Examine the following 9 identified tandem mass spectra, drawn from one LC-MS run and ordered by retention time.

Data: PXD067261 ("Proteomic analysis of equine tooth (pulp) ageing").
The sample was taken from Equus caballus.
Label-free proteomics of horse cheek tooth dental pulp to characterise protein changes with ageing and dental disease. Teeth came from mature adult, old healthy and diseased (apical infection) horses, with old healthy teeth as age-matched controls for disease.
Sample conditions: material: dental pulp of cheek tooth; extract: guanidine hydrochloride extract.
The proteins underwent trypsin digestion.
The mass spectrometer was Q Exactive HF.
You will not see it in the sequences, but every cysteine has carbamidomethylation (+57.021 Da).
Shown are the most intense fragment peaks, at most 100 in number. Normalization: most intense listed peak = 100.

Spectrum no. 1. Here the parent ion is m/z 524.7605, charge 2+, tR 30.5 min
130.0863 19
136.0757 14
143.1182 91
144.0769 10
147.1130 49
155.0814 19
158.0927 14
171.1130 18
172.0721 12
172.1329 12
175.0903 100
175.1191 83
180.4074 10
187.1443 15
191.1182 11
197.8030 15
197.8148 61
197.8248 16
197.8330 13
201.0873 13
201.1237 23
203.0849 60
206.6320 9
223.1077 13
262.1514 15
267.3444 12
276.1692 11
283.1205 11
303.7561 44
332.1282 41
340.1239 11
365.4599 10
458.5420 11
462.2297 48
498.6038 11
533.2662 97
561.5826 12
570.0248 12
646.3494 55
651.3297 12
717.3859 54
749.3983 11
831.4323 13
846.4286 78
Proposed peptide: AMEALASAER (confidence 0.99)
Elemental formula: C42H73N13O16S
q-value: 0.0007
Protein match: Ribosome-binding protein 1 (RRBP1, F7D6P8)
Order not shown by the fragments: A1-M2, S7-E9
Fragment matches: 175.0903 a2 | 533.2662 y5 | 175.1191 y1 | 846.4286 y8 | 203.0849 b2 | 646.3494 y6 | 717.3859 y7 | 462.2297 y4 | 332.1282 b3 | 158.0927 y1-17 | 201.0873 internal-EA

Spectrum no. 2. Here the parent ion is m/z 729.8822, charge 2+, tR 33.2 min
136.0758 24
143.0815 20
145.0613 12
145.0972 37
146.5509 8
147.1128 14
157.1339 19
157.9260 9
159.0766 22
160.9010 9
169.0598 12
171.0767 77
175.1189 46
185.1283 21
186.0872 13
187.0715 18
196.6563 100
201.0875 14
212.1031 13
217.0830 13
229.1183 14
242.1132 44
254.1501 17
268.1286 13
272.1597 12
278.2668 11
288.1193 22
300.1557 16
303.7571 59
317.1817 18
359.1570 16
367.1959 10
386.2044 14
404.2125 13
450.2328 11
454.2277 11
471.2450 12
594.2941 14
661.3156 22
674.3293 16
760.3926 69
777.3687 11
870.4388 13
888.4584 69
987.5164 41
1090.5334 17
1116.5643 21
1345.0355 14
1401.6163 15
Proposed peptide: LASAEVQGSELQAR (confidence 0.99)
Elemental formula: C60H103N19O23
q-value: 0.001
Protein match: Basal cell adhesion molecule (BCAM, A0A9L0SUV9)
Order not shown by the fragments: L1-A2, G8-A13
Fragment matches: 888.4584 y8 | 760.3926 y7 | 175.1189 y1 | 987.5164 y9 | 288.1193 internal-SAE | 185.1283 b2 | 1116.5643 y10 | 157.1339 a2 | 254.1501 b3-18 | 300.1557 internal-AEV | 359.1570 internal-ASAE | 870.4388 y8-18 | 272.1597 b3 | 454.2277 b5-18

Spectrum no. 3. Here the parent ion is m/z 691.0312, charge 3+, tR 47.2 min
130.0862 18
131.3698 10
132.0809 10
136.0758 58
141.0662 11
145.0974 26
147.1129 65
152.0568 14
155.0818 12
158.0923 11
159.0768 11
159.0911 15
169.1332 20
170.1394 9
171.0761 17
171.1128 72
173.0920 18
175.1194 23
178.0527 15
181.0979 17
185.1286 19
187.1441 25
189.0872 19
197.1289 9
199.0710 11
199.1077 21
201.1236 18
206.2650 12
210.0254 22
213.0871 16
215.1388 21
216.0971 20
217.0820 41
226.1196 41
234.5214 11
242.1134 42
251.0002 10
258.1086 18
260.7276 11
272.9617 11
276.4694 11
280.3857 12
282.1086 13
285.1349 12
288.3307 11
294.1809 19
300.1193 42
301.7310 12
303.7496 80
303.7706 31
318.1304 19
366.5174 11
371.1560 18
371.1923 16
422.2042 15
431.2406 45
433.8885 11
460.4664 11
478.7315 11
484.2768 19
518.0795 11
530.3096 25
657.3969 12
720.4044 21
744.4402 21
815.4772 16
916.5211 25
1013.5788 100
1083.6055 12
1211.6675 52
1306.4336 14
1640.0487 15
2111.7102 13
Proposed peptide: ATSETLAADPTPTATIVHFK (confidence 0.99)
Elemental formula: C92H147N23O31
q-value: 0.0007
Protein match: Tensin 1 (TNS1, A0A3Q2H7S4)
Order not shown by the fragments: A1-T2, S3-D9, P10-T11, T15-I16
Fragment matches: 1013.5788 y9 | 147.1129 y1 | 1211.6675 y11 | 431.2406 y3 | 242.1134 b3-18 | 300.1193 internal-TSE-18 | 145.0974 a2 | 530.3096 y4 | 916.5211 y8 | 744.4402 y6 | 318.1304 internal-TSE | 484.2768 internal-PTATI | 294.1809 y2 | 258.1086 internal-AAD | 130.0862 y1-17 | 371.1560 b4-18 | 173.0920 b2 | 371.1923 internal-LAAD | 815.4772 y7 | 155.0818 b2-18

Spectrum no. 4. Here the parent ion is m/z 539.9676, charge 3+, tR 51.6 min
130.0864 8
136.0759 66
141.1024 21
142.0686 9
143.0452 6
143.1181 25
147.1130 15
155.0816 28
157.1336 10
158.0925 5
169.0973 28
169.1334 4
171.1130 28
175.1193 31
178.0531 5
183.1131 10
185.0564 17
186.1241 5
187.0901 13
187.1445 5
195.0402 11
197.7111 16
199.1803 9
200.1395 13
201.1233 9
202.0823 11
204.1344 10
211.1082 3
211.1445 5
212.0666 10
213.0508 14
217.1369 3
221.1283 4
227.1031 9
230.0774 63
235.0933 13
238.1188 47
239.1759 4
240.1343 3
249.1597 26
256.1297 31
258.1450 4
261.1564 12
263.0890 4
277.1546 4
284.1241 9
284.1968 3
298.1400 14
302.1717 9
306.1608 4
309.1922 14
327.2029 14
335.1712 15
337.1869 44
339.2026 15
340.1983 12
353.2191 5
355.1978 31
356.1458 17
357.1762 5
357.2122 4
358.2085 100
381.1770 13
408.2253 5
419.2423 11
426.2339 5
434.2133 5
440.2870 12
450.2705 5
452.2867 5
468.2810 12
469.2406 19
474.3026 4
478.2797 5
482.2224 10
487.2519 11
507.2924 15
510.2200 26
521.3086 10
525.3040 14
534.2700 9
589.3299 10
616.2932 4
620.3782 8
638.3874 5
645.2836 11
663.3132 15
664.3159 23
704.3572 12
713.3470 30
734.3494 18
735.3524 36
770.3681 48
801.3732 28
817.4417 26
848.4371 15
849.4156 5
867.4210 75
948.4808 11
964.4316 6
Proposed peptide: VAIPASVLPGPEEPGGK (confidence 0.99)
Elemental formula: C73H120N18O23
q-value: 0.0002
Protein match: Nestin (NES, F6YXF3)
Order not shown by the fragments: V1-A2, P4-A5, S6-V7
Fragment matches: 358.2085 y4 | 867.4210 y9 | 770.3681 y8 | 238.1188 internal-PAS-18 | 355.1978 internal-PASV | 256.1297 internal-PAS | 713.3470 y7 | 171.1130 b2 | 510.2200 internal-PGPEE | 143.1181 a2 | 469.2406 y5-18 | 356.1458 internal-PEE | 147.1130 y1 | 381.1770 internal-PGPE | 261.1564 y3 | 468.2810 internal-PASVL | 340.1983 y4-18 | 487.2519 y5 | 204.1344 y2 | 521.3086 b6-18 | 284.1241 internal-GPE | 130.0864 y1-17 | 620.3782 b7-18 | 434.2133 y9^2+ | 849.4156 y9-18 | 452.2867 b5 | 638.3874 b7 | 357.1762 y7^2+ | 186.1241 y2-18 | 353.2191 internal-AIPA | 616.2932 y6 | 258.1450 internal-ASV | 284.1968 b3 | 240.1343 internal-ASV-18
Another precursor seems to contribute: DNLAEDIMR (2+), giving 175.1193 y1 | 230.0774 b2 | 306.1608 y2 | 419.2423 y3 | 534.2700 y4 | 663.3132 y5 | 734.3494 y6

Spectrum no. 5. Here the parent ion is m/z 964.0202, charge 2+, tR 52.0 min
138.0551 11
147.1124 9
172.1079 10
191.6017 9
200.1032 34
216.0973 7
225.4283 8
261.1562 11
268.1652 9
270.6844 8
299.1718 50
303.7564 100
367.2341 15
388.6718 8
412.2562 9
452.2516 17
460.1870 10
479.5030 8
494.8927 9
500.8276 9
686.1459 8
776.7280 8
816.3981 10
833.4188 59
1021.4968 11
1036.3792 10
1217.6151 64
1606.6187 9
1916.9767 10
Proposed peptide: QAVLGAGLPVSTPCTTINK (confidence 0.90)
Elemental formula: C83H143N23O27S
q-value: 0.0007
Protein match: Acetyl-CoA acetyltransferase, mitochondrial (ACAT1, F7CE45)
Order not shown by the fragments: Q1-A2, G5-L8, P9-V10, S11-T12, P13-I17
Fragment matches: 1217.6151 y11 | 833.4188 y7 | 299.1718 b3 | 200.1032 b2 | 452.2516 b5-17 | 367.2341 internal-GLPV | 261.1562 y2 | 1021.4968 y9 | 460.1870 internal-TPCT | 172.1079 a2 | 816.3981 y7-17 | 412.2562 b4 | 268.1652 internal-GLP | 147.1124 y1

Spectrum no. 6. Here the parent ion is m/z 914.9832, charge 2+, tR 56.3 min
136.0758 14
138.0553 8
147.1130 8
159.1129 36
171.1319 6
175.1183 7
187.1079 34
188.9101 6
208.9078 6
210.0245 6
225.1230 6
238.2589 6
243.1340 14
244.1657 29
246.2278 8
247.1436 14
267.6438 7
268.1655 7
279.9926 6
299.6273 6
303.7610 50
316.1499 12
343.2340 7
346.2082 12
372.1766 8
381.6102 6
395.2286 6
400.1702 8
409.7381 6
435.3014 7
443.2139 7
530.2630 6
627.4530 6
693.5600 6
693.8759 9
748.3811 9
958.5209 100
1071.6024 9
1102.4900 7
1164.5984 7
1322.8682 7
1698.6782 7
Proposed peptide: SVELEEALPLTTAEGAAK (confidence 0.90)
Elemental formula: C79H133N19O30
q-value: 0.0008
Protein match: H1.10 linker histone (H1-10, A0A9L0RBP9)
Order not shown by the fragments: S1-V2, L4-A7, P9-L10, T11-E14, G15-A17
Fragment matches: 958.5209 y10 | 159.1129 a2 | 187.1079 b2 | 243.1340 internal-EL | 346.2082 y4 | 316.1499 b3 | 748.3811 y8 | 1071.6024 y11 | 372.1766 internal-ELE | 147.1130 y1 | 443.2139 internal-LEEA | 225.1230 internal-EL-18

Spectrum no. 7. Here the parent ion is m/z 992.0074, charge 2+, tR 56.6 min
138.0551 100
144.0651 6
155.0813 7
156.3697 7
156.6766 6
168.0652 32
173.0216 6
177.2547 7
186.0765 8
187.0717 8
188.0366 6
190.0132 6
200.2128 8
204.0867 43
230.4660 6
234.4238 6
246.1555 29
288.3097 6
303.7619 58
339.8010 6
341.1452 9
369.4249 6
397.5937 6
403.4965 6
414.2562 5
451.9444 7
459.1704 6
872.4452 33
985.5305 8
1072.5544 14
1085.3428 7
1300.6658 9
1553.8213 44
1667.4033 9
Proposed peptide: GEATAPGVEVSLPSVEVDAR (confidence 0.90)
Elemental formula: C84H139N23O32
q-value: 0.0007
Order not shown by the fragments: G1-E2, A3-A5, P6-V8, E9-V10, P13-D18, A19-R20
Fragment matches: 1553.8213 y15 | 872.4452 y8 | 246.1555 y2 | 1072.5544 y10 | 1300.6658 y12 | 341.1452 b4-18 | 187.0717 b2 | 985.5305 y9

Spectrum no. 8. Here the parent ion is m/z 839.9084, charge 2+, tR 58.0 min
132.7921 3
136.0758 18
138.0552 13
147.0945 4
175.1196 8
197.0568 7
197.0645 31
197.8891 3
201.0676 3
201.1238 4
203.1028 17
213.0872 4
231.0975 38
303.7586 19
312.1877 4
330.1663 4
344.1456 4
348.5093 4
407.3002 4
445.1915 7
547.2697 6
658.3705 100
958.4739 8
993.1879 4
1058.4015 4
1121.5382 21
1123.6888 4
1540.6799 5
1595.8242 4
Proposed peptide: TEVDLYNADPLICR (confidence 0.99)
Elemental formula: C72H115N19O25S
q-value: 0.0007
Protein match: Monoglyceride lipase (MGLL, A0A9L0TN00)
Order not shown by the fragments: T1-E2, N7-D9, P10-C13
Fragment matches: 658.3705 y5 | 231.0975 b2 | 1121.5382 y9 | 136.0758 imm(Y) | 203.1028 a2 | 958.4739 y8 | 175.1196 y1 | 445.1915 b4 | 344.1456 internal-EVD | 213.0872 b2-18 | 330.1663 b3

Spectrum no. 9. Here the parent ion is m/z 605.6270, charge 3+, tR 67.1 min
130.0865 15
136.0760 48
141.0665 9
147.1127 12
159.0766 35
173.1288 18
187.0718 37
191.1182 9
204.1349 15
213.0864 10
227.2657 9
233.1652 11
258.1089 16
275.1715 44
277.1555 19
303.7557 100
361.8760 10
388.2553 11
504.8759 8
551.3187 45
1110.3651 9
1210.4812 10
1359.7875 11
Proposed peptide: GEADAMSLDGGFIYIAGK (confidence 0.90)
Elemental formula: C80H123N19O27S
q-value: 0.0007
Order not shown by the fragments: G1-E2, D4-I13
Fragment matches: 136.0760 imm(Y) | 551.3187 y5 | 275.1715 y3 | 187.0718 b2 | 159.0766 a2 | 277.1555 internal-IY | 258.1089 b3 | 130.0865 y1-17 | 204.1349 y2 | 147.1127 y1 | 388.2553 y4